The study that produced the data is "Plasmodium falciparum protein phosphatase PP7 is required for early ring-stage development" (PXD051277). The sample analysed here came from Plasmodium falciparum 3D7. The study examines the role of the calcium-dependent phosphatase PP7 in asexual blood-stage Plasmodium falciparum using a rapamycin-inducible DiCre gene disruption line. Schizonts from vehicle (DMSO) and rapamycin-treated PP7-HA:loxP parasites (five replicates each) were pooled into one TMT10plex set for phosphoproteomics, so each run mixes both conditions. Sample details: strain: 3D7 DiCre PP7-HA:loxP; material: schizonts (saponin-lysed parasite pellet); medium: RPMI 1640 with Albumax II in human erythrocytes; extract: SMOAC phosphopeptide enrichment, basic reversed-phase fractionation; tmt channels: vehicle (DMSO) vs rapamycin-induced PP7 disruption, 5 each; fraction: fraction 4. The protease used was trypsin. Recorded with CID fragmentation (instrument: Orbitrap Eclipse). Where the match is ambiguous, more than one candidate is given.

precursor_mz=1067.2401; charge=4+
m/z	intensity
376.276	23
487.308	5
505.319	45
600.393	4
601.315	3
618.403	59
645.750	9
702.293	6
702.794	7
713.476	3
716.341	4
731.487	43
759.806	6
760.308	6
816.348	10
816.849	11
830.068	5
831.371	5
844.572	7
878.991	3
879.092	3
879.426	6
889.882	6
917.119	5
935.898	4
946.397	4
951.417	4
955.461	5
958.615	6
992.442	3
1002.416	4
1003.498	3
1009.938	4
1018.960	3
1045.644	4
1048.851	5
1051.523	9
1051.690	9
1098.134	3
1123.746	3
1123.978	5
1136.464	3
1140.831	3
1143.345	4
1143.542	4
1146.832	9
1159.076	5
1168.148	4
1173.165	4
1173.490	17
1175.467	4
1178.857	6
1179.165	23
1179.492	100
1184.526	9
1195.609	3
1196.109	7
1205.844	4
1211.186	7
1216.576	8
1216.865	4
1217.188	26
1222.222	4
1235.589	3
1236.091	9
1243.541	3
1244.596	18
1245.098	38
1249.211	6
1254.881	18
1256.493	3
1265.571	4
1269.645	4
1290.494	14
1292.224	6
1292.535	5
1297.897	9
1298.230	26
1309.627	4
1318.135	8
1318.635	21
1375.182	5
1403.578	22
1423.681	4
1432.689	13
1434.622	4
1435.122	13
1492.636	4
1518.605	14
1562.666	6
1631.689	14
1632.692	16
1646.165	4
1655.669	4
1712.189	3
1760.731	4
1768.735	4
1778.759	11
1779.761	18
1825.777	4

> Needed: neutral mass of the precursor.
Subtract 1.00728 from the m/z and multiply the result by 4: 4264.931 Da.

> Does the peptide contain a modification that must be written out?
Yes, as follows: a TMT 6/10/11-plex tag on the N-terminus, a TMT 6/10/11-plex tag on K23, phosphorylation on S25 and a TMT 6/10/11-plex tag on K33.

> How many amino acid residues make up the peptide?
The peptide is 33 residues long.

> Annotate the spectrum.
y1+ 376.28, y2+ 505.32, y3+ 618.40, y4+ 731.49, y5+ 844.57, y6+ 958.62, y7+ 1045.64, y18++ 1244.60, y18+++ 830.07, y19++ 1318.14, y19+++ 879.09, b5+ 601.32, b6+ 716.34, b7+ 831.37, b8+ 946.40, b10+ 1175.47, b11+ 1290.49, b12+ 1403.58, b13+ 1518.61, b14+ 1631.69, b15+ 1778.76, b23++ 1434.62, y2-H2O+ 487.31, y3-H2O+ 600.39, y4-H2O+ 713.48, y18-H3PO4++ 1195.61, y18-H2O++ 1235.59, y18-NH3++ 1236.09, y19-NH3++ 1309.63, y21-NH3++ 1423.68, b27-NH3++ 1646.17, y19+++ M+1 879.43, y18-H3PO4++ M+1 1196.11, y18++ M+1 1245.10, y19++ M+1 1318.64, b23++ M+1 1435.12, b14+ M+1 1632.69, b15+ M+1 1779.76

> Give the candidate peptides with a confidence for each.
[TMT6plex]-AAGGDDDDDNDIDLFGDDDDNTK[TMT6plex]DS[Phospho]ASNLLLEK[TMT6plex]
Confidence in the match: fairly confident
Close rivals: [TMT6plex]-AAGGDDDDDNDIDLFGDDDDNTK[TMT6plex]DSAS[Phospho]NLLLEK[TMT6plex] - doubtful

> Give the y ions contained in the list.
y1, y2, y3, y4, y5, y6, y7, y18 and y19.

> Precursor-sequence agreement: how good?
The calculated m/z equals 1067.2389; accordingly, the error equals +1.1 ppm.